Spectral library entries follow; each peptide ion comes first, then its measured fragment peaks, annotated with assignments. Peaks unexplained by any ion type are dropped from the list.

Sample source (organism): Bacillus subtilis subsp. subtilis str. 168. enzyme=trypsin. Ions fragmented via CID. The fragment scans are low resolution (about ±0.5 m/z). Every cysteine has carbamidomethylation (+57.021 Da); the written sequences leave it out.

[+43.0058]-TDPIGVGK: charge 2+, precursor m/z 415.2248
204.12 6 y2
242.09 8 b2-H2O
285.76 9 y6²⁺
303.28 6 y3
360.26 4 y4
406.55 100 precursor-H2O²⁺
527.32 13 b5
570.41 22 y6
626.45 8 b6
685.42 26 y7
Posterior probability: 0.90